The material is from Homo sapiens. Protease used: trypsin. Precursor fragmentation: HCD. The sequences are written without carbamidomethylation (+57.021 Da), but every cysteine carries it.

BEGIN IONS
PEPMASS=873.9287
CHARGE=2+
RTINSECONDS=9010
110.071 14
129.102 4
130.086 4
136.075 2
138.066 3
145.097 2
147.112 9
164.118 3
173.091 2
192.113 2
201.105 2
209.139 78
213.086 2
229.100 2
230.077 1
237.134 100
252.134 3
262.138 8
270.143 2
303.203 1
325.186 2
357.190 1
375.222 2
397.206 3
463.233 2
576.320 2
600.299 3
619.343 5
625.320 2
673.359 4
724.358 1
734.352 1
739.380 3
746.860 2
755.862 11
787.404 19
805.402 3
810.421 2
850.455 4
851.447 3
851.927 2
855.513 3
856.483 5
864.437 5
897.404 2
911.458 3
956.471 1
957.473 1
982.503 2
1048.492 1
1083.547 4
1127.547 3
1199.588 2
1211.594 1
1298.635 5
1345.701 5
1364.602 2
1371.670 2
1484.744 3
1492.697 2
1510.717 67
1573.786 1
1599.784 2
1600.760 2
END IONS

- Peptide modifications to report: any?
  No modification to report.

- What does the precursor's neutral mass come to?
  Taking the proton mass 1.00728 off the m/z and then multiplying by 2 gives 1745.843 Da.

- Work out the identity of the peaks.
  147.112 -> y1 +K; 303.203 -> y3 +GV; 463.233 -> y4 +C; 576.320 -> y5 +L; 739.380 -> y6 +Y; 810.421 -> y7 +A; 911.458 -> y8 +T; 982.503 -> y9 +A; 1083.547 -> y10 +T; 1211.594 -> y12 +GA; 1298.635 -> y13 +S; 1510.717 -> y15 +PD; 755.862 -> y15++; 805.402 -> y16++ +V; 237.134 -> b2 +HV; 1600.760 -> b16; 129.102 -> y1-H2O; 130.086 -> y1-NH3; 1492.697 -> y15-H2O; 746.860 -> y15-H2O++; 209.139 -> a2; 145.097 -> AT-CO internal; 173.091 -> AT internal; 213.086 -> PD internal; 110.071 -> imm(H); 136.075 -> imm(Y)

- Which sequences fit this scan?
  HVPDSGATATAYLCGVK - very high, 99%

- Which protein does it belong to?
  Alkaline phosphatase, placental type (ALPP, P05187), residues 110 to 126; the same sequence is also encoded elsewhere (other genes: 1).

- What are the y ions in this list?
  y1, y3, y4, y5, y6, y7, y8, y9, y10, y12, y13, y15 and y16.